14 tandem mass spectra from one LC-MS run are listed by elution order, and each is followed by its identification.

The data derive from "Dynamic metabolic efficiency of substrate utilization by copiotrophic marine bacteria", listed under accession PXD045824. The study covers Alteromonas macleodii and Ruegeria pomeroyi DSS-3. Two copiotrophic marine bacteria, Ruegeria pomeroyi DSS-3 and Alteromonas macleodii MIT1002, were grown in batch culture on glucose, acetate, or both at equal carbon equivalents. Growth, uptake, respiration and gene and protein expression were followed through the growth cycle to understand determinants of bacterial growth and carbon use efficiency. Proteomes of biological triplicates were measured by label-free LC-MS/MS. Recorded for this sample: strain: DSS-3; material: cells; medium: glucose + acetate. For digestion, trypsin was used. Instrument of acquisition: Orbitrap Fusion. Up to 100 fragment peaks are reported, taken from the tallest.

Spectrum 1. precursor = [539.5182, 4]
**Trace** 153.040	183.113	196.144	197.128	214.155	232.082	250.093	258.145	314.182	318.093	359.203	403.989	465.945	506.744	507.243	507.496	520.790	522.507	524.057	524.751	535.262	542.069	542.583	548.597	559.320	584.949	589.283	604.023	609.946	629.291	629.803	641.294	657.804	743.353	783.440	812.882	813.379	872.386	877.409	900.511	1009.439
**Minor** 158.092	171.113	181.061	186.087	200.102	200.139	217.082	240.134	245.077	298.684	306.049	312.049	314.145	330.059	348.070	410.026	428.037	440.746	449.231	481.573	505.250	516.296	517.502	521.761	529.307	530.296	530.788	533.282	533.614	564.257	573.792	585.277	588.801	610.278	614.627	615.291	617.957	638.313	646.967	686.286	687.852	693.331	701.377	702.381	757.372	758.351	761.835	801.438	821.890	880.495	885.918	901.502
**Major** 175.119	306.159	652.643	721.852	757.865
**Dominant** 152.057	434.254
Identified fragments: y3 (434.254) | y9²⁺ (588.801) | y11²⁺ (721.852) | y11³⁺ (481.573) | y12²⁺ (757.372) | y12³⁺ (505.250) | y13²⁺ (821.890) | y14²⁺ (885.918) | y15³⁺ (614.627) | y16³⁺ (652.643) | y17⁴⁺ (521.761) | b2 (200.139) | b3 (314.182) | y13-H2O²⁺ (812.882) | y13-NH3²⁺ (813.379) | y14-NH3²⁺ (877.409) | b2-NH3 (183.113) | prec-NH3⁴⁺ (535.262) | int. NAQ (314.145)
Peptide matches:
  AKNAQEAHEC(+57.02)IRPTDMRK: 90%

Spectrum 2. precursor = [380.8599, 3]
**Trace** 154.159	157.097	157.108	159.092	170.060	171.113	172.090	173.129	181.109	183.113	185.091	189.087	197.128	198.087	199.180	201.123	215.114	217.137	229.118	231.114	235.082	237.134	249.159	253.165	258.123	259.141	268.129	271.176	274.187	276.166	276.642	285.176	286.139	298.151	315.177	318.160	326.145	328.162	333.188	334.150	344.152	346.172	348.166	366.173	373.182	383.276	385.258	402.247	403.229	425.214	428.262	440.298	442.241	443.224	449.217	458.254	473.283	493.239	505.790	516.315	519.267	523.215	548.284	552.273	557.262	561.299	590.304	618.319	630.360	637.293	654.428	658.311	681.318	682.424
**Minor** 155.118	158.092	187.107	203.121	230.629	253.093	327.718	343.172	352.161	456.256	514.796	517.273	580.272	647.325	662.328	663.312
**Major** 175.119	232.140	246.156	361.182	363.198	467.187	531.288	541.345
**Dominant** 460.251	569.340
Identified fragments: y1 (175.119) | y2 (232.140) | y3 (361.182) | y4 (460.251) | y4²⁺ (230.629) | y5 (561.299) | b3 (352.161) | b4 (467.187) | b5 (580.272) | b6 (681.318) | y1-H2O (157.108) | y1-NH3 (158.092) | y2-NH3 (215.114) | y3-H2O (343.172) | y3-NH3 (344.152) | y3-H2O²⁺ (172.090) | y4-H2O (442.241) | y4-NH3 (443.224) | b3-H2O (334.150) | b6-H2O (663.312) | a2 (187.107) | a5 (552.273) | int. TV-CO (173.129) | int. TV-H2O (183.113) | int. TV (201.123) | int. DL (229.118) | int. VH (237.134) | int. HD (253.093) | int. VEG-H2O (268.129) | int. VEG (286.139)
Peptide matches:
  DVHDLTVEGR: 98%
Likely co-fragmented peptide: ILRGEIPSTR, 3+, precursor 381.23. Ions: y2 (276.166) | y3 (363.198) | b3 (383.276) | b4 (440.298) | b5 (569.340) | b6 (682.424)

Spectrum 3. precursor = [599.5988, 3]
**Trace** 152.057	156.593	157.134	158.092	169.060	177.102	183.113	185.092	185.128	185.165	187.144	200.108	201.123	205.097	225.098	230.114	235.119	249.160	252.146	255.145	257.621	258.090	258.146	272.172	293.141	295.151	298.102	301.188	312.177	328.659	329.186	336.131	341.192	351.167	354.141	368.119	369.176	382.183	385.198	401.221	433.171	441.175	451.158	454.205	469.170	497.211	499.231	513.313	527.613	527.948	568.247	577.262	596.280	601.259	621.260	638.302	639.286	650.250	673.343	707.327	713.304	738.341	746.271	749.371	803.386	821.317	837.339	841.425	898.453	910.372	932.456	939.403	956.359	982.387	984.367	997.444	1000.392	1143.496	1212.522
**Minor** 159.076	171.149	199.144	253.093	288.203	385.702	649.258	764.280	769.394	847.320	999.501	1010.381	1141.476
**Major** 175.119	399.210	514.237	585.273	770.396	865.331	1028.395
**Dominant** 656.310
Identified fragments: y1 (175.119) | y2 (312.177) | y2²⁺ (156.593) | y3 (399.210) | y3²⁺ (200.108) | y4 (514.237) | y4²⁺ (257.621) | y5 (585.273) | y5²⁺ (293.141) | y6 (656.310) | y6²⁺ (328.659) | y7 (769.394) | y7²⁺ (385.198) | y8 (932.456) | b2 (169.060) | b3 (298.102) | b6 (649.258) | b7 (764.280) | b8 (865.331) | b8²⁺ (433.171) | b9 (1028.395) | b10 (1141.476) | b11 (1212.522) | y1-NH3 (158.092) | y2-NH3 (295.151) | y3-NH3 (382.183) | y4-NH3 (497.211) | y5-NH3 (568.247) | y6-H2O (638.302) | y6-NH3 (639.286) | b7-H2O (746.271) | b8-H2O (847.320) | b9-H2O (1010.381) | a6 (621.260) | a8 (837.339) | int. IA-CO (157.134) | int. IA (185.128) | int. SH (225.098) | int. DH (253.093) | int. HDT-H2O (336.131) | int. HDT (354.141) | int. DHD (368.119) | int. DHDT (469.170)
Peptide matches:
  (-17.03)-QGEVDHDTYIAADSHR: 99%

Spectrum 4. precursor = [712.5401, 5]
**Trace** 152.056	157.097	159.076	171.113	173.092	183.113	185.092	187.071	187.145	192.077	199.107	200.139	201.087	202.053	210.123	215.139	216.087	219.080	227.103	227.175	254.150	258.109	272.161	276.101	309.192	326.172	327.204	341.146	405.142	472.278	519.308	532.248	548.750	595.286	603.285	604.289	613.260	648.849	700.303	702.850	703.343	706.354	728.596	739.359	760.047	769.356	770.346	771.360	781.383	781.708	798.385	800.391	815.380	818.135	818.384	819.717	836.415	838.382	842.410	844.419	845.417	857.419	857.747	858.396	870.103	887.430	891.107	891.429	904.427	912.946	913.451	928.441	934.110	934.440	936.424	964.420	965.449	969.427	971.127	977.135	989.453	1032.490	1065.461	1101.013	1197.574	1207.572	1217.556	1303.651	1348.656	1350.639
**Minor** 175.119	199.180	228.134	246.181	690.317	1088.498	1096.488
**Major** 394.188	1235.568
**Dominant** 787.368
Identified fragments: y2 (246.181) | y4 (472.278) | y9²⁺ (519.308) | y12²⁺ (648.849) | y13²⁺ (706.354) | y15²⁺ (844.419) | y16²⁺ (912.946) | y21³⁺ (781.383) | y22³⁺ (819.717) | y23³⁺ (857.419) | y24³⁺ (891.107) | y25³⁺ (934.110) | b2 (227.175) | b9 (989.453) | b11 (1217.556) | b17²⁺ (936.424) | y16-NH3²⁺ (904.427) | a2 (199.180) | y23³⁺ M+1 (857.747) | y16²⁺ M+1 (913.451) | y25³⁺ M+1 (934.440)
Peptide matches:
  LLGEAM(+15.99)QETIDGAM(+15.99)NKHFEDSGDRPALQPEVK: 90%
Likely co-fragmented peptide: VATLYDHSSGGFIPSANQDR, 3+, precursor 712.34. Ions: b2 (171.113) | y1 (175.119) | b3 (272.161) | y4 (532.248) | y5 (603.285) | y6 (690.317) | y7 (787.368) | b7 (800.391) | b8 (887.430) | b11 (1088.498) | b12 (1235.568) | b13 (1348.656)

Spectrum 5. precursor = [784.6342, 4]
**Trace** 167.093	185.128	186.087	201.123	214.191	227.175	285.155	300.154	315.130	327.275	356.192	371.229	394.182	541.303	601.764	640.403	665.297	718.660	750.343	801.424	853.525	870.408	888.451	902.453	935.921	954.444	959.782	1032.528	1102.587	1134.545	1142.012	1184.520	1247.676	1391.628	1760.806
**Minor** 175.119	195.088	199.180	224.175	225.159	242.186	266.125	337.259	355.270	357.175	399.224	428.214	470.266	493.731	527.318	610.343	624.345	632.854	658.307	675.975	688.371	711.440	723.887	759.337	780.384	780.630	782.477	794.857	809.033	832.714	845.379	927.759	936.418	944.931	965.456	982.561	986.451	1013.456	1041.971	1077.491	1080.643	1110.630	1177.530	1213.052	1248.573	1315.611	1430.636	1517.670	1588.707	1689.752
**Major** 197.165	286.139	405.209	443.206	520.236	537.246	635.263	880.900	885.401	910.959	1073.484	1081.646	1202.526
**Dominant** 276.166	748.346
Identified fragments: y1 (175.119) | y2 (276.166) | y3 (405.209) | y4 (520.236) | y5 (635.263) | y6 (748.346) | y7 (885.401) | y7²⁺ (443.206) | y8 (986.451) | y8²⁺ (493.731) | y9 (1073.484) | y9²⁺ (537.246) | y10 (1202.526) | y10²⁺ (601.764) | y11 (1315.611) | y11²⁺ (658.307) | y12 (1430.636) | y13 (1517.670) | y13²⁺ (759.337) | y14 (1588.707) | y14²⁺ (794.857) | y15 (1689.752) | y15²⁺ (845.379) | y16 (1760.806) | y16²⁺ (880.900) | y17²⁺ (944.931) | y18²⁺ (1013.456) | y18³⁺ (675.975) | y19²⁺ (1041.971) | y20²⁺ (1077.491) | y20³⁺ (718.660) | y21²⁺ (1142.012) | y22²⁺ (1177.530) | y23²⁺ (1213.052) | y23³⁺ (809.033) | y24²⁺ (1248.573) | y24³⁺ (832.714) | y25³⁺ (870.408) | y27³⁺ (927.759) | y28³⁺ (965.456) | b2 (242.186) | b3 (355.270) | b5 (527.318) | b6 (640.403) | b7 (711.440) | b8 (782.477) | b10 (982.561) | b13 (1247.676) | b13²⁺ (624.345) | b14²⁺ (688.371) | b15²⁺ (723.887) | b19²⁺ (910.959) | y10-H2O (1184.520) | y17-H2O²⁺ (935.921) | y17-NH3²⁺ (936.418) | b2-H2O (224.175) | b2-NH3 (225.159) | b3-H2O (337.259) | b17-NH3²⁺ (801.424) | b19-NH3²⁺ (902.453) | a2 (214.191) | a3 (327.275) | prec-NH3⁴⁺ (780.384) | int. GH-CO (167.093) | int. LA (185.128) | int. GH (195.088) | int. LL-CO (199.180) | int. LL (227.175) | int. HQ (266.125) | int. LGD (286.139) | int. DLA (300.154) | int. GDLA (357.175) | int. AGHQ (394.182) | int. LLGD (399.224) | prec-NH3⁴⁺ M+1 (780.630)
Peptide matches:
  KLLGDLAAAEAGHQATASDLESTHLDDETR: 99%

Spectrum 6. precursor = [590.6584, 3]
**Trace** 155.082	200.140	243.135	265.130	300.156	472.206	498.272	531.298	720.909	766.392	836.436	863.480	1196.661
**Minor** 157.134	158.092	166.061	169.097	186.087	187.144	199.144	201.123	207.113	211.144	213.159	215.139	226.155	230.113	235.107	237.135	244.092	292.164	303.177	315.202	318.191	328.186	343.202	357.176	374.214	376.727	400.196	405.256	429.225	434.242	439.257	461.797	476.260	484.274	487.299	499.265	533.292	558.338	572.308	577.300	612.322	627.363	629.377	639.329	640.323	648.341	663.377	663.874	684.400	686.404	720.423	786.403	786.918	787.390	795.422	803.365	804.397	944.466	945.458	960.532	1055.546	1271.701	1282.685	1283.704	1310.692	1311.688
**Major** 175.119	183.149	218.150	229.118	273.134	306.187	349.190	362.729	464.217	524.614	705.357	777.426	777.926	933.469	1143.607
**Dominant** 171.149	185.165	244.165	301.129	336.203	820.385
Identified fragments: y2 (218.150) | y3 (349.190) | y4 (464.217) | y5 (577.300) | y6 (648.341) | y7 (705.357) | y8 (820.385) | y9 (933.469) | y11 (1143.607) | y11²⁺ (572.308) | y12 (1271.701) | y14³⁺ (524.614) | b2 (199.144) | b3 (336.203) | b4 (499.265) | b5 (627.363) | y2-H2O (200.140) | y2-NH3 (201.123) | y8-NH3 (803.365) | b3-H2O (318.191) | a2 (171.149) | int. DGA (244.092) | int. AID (300.156) | int. LDGA (357.176) | int. VHY (400.196) | int. HYK (429.225) | int. PLLD (439.257)
Peptide matches:
  VVHYKPLLDGAIDMAK: 99%

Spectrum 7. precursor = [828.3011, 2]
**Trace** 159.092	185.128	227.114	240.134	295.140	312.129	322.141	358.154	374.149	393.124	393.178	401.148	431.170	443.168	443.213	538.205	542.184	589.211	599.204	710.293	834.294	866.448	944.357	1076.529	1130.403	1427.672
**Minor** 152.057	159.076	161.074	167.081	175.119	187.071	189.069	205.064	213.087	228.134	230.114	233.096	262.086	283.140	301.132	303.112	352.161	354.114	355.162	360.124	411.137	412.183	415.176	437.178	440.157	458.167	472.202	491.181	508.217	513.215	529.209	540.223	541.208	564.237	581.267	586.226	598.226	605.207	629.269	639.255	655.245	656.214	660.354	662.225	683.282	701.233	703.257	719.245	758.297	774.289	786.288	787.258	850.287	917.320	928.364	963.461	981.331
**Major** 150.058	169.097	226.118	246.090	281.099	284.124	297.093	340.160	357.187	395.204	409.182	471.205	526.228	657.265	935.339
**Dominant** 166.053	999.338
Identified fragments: y1 (166.053) | y2 (297.093) | y3 (354.114) | y4 (411.137) | y5 (542.184) | y6 (599.204) | y7 (656.214) | y8 (787.258) | y10 (999.338) | b2 (187.071) | b3 (284.124) | b4 (355.162) | b5 (412.183) | b7 (526.228) | b8 (657.265) | y2-CH4SO (233.096) | y4-H2O (393.124) | y10-CH4SO (935.339) | y10-H2O (981.331) | b7-H2O (508.217) | b8-H2O (639.255) | a2 (159.076) | a8 (629.269) | int. PAG (226.118) | int. APA (240.134) | int. GGM (246.090) | int. PAGG (283.140) | int. GGGM (303.112) | int. PAGGG (340.160) | int. GMPD (401.148) | int. PDMGG (458.167) | int. PAGGGM (471.205) | int. PDMGGM (589.211)
Peptide matches:
  DAPAGGGMPDMGGMGGMM(+15.99): 85%
  DAPAGGGMPDMGGMGGM(+15.99)M: 10%

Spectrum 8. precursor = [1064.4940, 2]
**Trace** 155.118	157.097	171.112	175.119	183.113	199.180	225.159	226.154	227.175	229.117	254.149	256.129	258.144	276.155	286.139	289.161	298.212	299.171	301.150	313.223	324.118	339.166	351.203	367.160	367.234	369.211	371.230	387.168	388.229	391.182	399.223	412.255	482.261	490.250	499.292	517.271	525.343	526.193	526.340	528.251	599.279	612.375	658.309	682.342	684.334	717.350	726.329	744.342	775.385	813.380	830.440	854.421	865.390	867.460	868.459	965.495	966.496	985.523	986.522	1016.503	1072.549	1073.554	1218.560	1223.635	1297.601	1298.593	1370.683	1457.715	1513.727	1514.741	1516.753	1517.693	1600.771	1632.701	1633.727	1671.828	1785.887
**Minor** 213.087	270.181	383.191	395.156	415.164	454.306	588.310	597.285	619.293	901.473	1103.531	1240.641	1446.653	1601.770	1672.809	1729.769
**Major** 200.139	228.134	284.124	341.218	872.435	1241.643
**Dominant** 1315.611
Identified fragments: y1 (175.119) | y2 (289.161) | y3 (388.229) | y4 (517.271) | y5 (588.310) | y6 (717.350) | y7 (830.440) | y8 (901.473) | y9 (1016.503) | y10 (1103.531) | y11 (1218.560) | y12 (1315.611) | y12²⁺ (658.309) | y13 (1446.653) | y14 (1517.693) | y15 (1632.701) | y16 (1729.769) | y16²⁺ (865.390) | b2 (171.112) | b3 (270.181) | b4 (399.223) | b7 (682.342) | b8 (813.380) | y12-H2O (1297.601) | y12-NH3 (1298.593) | a4 (371.230) | int. PDA (284.124) | int. GVE (286.139) | int. GVEP (383.191) | int. PDAM (415.164)
Peptide matches:
  LGVEPDAMPDSDALEAEVNR: 99%
Likely co-fragmented peptide: NIIIASGSEPASLPGVEVDEK, 2+, precursor 1063.05. Ions: b2 (228.134) | y2 (276.155) | b3 (341.218) | y3 (391.182) | y4 (490.250) | b5 (525.343) | b6 (612.375) | y5 (619.293) | y7 (775.385) | y8 (872.435) | y9 (985.523) | y10 (1072.549) | y12 (1240.641) | y15 (1513.727) | y16 (1600.771)

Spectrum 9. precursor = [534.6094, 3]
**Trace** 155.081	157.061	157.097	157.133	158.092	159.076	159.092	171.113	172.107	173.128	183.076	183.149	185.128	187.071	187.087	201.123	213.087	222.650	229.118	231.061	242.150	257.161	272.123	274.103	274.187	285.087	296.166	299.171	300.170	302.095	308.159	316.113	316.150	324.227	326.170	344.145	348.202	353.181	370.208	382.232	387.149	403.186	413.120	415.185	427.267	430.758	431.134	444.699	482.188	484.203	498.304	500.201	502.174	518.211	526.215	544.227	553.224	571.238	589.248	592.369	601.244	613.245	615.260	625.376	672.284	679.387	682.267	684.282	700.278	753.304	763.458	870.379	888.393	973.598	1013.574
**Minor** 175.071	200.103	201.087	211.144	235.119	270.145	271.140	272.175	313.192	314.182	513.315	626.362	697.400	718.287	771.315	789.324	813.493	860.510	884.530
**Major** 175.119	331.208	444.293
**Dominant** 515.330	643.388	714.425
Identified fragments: y1 (175.119) | y2 (274.187) | y3 (331.208) | y4 (444.293) | y4²⁺ (222.650) | y5 (515.330) | y6 (643.388) | y7 (714.425) | y8 (813.493) | y9 (884.530) | y10 (1013.574) | b2 (175.071) | b4 (403.186) | b5 (518.211) | b6 (589.248) | b7 (718.287) | b8 (789.324) | b9 (888.393) | y1-NH3 (158.092) | y2-NH3 (257.161) | y3-NH3 (314.182) | y4-NH3 (427.267) | y5-NH3 (498.304) | y6-NH3 (626.362) | y7-NH3 (697.400) | b2-H2O (157.061) | b3-H2O (270.145) | b5-H2O (500.201) | b6-H2O (571.238) | b7-H2O (700.278) | b8-H2O (771.315) | b9-H2O (870.379) | int. GV (157.097) | int. AL-CO (157.133) | int. DA-CO (159.076) | int. AV (171.113) | int. AQ-CO (172.107) | int. SL-CO (173.128) | int. AE-H2O (183.076) | int. AL (185.128) | int. DA (187.071) | int. AQ (200.103) | int. AE (201.087) | int. SL (201.123) | int. LD (229.118) | int. DD (231.061) | int. AVA (242.150) | int. AQA (271.140) | int. AEA (272.123) | int. VAQ (299.171) | int. DDA (302.095) | int. DAE (316.113) | int. SLD (316.150) | int. LDD (344.145) | int. AVAQ (370.208) | int. DAEA (387.149) | int. LDDA (415.185)
Peptide matches:
  SSLDDAEAVAQALGVR: 99%
Likely co-fragmented peptide: LWDPILPHLPAGLR, 3+, precursor 533.31. Ions: b2 (300.170) | y5 (513.315) | y7 (763.458) | y8 (860.510) | y9 (973.598)

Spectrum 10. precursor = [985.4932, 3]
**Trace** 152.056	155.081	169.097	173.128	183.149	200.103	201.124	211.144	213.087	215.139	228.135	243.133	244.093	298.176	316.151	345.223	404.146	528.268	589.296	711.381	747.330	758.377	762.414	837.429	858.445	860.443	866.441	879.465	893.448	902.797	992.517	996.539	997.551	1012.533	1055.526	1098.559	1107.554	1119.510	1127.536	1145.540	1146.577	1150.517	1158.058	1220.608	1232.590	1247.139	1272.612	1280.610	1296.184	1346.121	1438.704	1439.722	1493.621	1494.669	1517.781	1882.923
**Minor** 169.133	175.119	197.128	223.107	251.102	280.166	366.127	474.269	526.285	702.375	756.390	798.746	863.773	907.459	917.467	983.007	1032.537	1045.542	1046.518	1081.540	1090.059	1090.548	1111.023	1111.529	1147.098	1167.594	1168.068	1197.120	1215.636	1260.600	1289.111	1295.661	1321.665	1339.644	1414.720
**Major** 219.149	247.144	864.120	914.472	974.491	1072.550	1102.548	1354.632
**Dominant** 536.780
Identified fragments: y1 (175.119) | y8 (1072.550) | y8²⁺ (536.780) | y13²⁺ (837.429) | y15²⁺ (914.472) | y16²⁺ (983.007) | y17²⁺ (1032.537) | y18²⁺ (1090.059) | y20²⁺ (1197.120) | b2 (251.102) | b3 (366.127) | b10 (1127.536) | b17 (1882.923) | y8-NH3 (1055.526) | y8-NH3²⁺ (528.268) | y16-NH3²⁺ (974.491) | y18-NH3²⁺ (1081.540) | b7-H2O (758.377) | b22-NH3²⁺ (1232.590) | a2 (223.107) | int. PVT-H2O (280.166) | int. PVT (298.176) | int. PVTID (526.285)
Peptide matches:
  SYDPVTIDVHPGPLLYDPSEERLWR: 90%

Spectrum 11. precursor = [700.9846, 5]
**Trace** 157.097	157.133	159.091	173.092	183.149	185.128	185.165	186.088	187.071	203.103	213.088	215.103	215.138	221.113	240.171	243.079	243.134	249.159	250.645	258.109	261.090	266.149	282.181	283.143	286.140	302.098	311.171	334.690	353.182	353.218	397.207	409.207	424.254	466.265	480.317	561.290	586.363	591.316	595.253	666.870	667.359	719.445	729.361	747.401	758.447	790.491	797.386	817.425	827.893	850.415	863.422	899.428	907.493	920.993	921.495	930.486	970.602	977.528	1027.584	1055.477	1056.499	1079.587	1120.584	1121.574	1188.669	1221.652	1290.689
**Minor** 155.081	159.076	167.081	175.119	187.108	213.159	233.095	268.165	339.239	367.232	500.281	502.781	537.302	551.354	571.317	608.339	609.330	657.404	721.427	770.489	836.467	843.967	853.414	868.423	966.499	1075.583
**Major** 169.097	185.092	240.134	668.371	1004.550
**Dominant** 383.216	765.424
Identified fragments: y1 (175.119) | y4 (500.281) | y4²⁺ (250.645) | y5 (571.317) | y6 (668.371) | y6²⁺ (334.690) | y7 (765.424) | y7²⁺ (383.216) | y8 (836.467) | y9 (907.493) | y10 (1004.550) | y10²⁺ (502.781) | y11 (1075.583) | y12 (1188.669) | b2 (261.090) | b8 (797.386) | b9 (868.423) | b2-H2O (243.079) | b6-H2O (595.253) | b9-H2O (850.415) | a2 (233.095) | int. APA (240.134) | int. APP (266.149) | int. PLG (268.165) | int. PAL (282.181) | int. LGD (286.140) | int. APAA (311.171) | int. PSPA (353.182) | int. PALA (353.218) | int. PGLV (367.232) | int. PLGE (397.207) | int. PALAA (424.254) | int. PSPAL (466.265) | int. PGLVL (480.317) | int. PSPALA (537.302) | int. PGLVLA (551.354) | int. PPAPLD (591.316)
Peptide matches:
  EMPSPALAALLGDRQPLGEPGLVLAPAAPPAPLDR: 90%

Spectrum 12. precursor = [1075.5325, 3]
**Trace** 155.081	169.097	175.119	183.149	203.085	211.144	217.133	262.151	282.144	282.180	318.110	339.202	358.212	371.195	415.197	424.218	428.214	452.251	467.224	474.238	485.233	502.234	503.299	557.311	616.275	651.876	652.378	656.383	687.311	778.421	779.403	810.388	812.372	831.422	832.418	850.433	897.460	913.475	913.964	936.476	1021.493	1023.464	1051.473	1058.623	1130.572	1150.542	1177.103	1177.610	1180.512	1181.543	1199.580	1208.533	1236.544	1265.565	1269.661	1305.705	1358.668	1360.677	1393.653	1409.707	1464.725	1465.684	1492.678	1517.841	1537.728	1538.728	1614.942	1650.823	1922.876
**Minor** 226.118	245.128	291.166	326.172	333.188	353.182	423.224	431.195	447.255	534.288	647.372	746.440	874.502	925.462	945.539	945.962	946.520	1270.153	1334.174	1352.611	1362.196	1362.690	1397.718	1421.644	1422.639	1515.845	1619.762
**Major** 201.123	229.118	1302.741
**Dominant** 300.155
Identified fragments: y3 (291.166) | y5 (447.255) | y6 (534.288) | y7 (647.372) | y8 (746.440) | y9 (874.502) | y10 (945.539) | y11 (1058.623) | y13 (1302.741) | y13²⁺ (651.876) | y16 (1515.845) | y25²⁺ (1177.103) | y27²⁺ (1269.661) | y30²⁺ (1362.196) | y31²⁺ (1397.718) | b2 (229.118) | b3 (300.155) | b4 (431.195) | b5 (502.234) | b7 (616.275) | b8 (687.311) | b22 (1922.876) | b3-H2O (282.144) | a2 (201.123) | a5 (474.238) | int. AM (203.085) | int. PF-CO (217.133) | int. PF (245.128) | int. PFL (358.212) | int. THEV (467.224) | int. PFLAQ (557.311) | y13²⁺ M+1 (652.378) | y25²⁺ M+1 (1177.610) | y27²⁺ M+1 (1270.153) | y30²⁺ M+1 (1362.690)
Peptide matches:
  DLAMAGGAGQGGGAETHEVGGVPFLAQVLSGVSGK: 90%

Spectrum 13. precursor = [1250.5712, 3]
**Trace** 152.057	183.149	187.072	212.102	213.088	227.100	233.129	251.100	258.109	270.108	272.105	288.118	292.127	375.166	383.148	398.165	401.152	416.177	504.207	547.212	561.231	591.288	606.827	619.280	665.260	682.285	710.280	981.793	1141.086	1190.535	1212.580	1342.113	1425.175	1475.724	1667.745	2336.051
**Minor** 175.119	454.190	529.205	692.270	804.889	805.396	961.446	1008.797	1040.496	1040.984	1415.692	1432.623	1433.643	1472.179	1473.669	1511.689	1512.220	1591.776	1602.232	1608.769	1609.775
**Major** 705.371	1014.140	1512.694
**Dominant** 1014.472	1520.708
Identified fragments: y1 (175.119) | y5 (705.371) | y13 (1608.769) | y13²⁺ (804.889) | y18²⁺ (1040.496) | y23²⁺ (1342.113) | y25²⁺ (1472.179) | y26²⁺ (1520.708) | y27²⁺ (1602.232) | b6 (547.212) | b7 (710.280) | y13-NH3 (1591.776) | y26-H2O²⁺ (1511.689) | b3-H2O (272.105) | b4-H2O (401.152) | b6-H2O (529.205) | b7-H2O (692.270) | a7 (682.285) | int. EG (187.072) | int. EGA (258.109) | int. GTE-H2O (270.108) | int. GTE (288.118) | int. GAY (292.127) | int. PYN (375.166) | y13²⁺ M+1 (805.396) | y13 M+1 (1609.775)
Peptide matches:
  MGTEGAYPPYNFINDAGEVDGFERELGDELC(+57.02)KR: 90%

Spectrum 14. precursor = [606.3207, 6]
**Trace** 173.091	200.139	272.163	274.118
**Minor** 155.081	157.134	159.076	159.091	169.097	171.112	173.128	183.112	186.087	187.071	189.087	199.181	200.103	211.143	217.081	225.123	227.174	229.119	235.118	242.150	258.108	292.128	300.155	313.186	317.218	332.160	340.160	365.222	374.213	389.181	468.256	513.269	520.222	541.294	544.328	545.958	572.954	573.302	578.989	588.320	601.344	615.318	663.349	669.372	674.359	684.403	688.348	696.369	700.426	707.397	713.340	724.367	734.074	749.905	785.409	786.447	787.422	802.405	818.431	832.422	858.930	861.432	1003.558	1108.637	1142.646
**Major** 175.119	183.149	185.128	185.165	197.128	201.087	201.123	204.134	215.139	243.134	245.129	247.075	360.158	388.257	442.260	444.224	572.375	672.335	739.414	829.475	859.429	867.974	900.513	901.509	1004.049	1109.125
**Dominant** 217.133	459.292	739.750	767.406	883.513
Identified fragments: y1 (175.119) | y5 (544.328) | y6 (601.344) | y7²⁺ (365.222) | y8 (786.447) | y9 (883.513) | y9²⁺ (442.260) | y11 (1142.646) | y14²⁺ (749.905) | y15²⁺ (818.431) | y15³⁺ (545.958) | y16²⁺ (867.974) | y16³⁺ (578.989) | y19²⁺ (1003.558) | y19³⁺ (669.372) | y21²⁺ (1108.637) | y21³⁺ (739.414) | b2 (187.071) | b3 (300.155) | b7 (696.369) | b8 (767.406) | a2 (159.076) | a3 (272.163) | int. FSG-H2O (274.118) | int. FSG (292.128) | int. QIA (313.186) | int. PFS (332.160) | int. PGNA (340.160) | int. PFSG (389.181) | int. PFSGM (520.222)
Peptide matches:
  ADIKPGNAMPFSGMPIGTIVHNIEMKPGKGGQIAR: 90%
Likely co-fragmented peptide: MDLIAQLEAEQIAALGK, 3+, precursor 605.33. Ions: y2 (204.134) | b2 (247.075) | y3 (317.218) | b3 (360.158) | y4 (388.257) | y5 (459.292) | y6 (572.375) | b6 (672.335) | y8 (829.475) | y9 (900.513)